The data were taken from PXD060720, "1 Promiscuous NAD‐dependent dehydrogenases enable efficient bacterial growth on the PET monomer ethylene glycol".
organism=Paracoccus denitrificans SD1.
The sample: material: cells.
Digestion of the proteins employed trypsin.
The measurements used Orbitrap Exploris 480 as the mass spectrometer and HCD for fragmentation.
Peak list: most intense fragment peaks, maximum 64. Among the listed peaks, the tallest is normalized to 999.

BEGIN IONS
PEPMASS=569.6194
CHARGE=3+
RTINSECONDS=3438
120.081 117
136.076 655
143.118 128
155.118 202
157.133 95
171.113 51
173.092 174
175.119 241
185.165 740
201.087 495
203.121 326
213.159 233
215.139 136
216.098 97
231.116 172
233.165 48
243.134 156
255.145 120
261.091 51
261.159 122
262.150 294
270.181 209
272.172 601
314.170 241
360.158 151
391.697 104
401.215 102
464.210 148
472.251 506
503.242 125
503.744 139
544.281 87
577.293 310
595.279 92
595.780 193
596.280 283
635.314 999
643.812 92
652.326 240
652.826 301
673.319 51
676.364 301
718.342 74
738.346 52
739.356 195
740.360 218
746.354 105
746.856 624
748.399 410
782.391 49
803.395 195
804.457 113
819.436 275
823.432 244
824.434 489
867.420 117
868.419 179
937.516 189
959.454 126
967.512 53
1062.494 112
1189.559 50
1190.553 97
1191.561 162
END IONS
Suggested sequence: VMELAESQALYAEPR
Match probability: 99%
Molecular formula: C74H119N19O25S; Theoretical neutral mass: 1705.8345 Da; Intensity explained: 36%; Bond coverage: 11 of 14; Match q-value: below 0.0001; Species: Paracoccus denitrificans; Stretches of unproven order: V1-M2, L4-A5, S7-Q8
Assigned peaks: y1+ at 175.12, y2+ at 272.17, y3+ at 401.22, y4+ at 472.25, y5+ at 635.31, y6+ at 748.40, y7+ at 819.44, b2+ at 231.12, b3+ at 360.16, b5+ at 544.28, b6+ at 673.32, b9+ at 959.45, y2-NH3+ at 255.15, a2+ at 203.12, internal ELA at 314.17, imm(Y) at 136.08
Another precursor seems to contribute: VLGMIGAGHQSAFQMR (3+), giving b2+ at 213.16, b3+ at 270.18, y5+ at 652.33, y6+ at 739.36, y7+ at 867.42, y11+ at 1189.56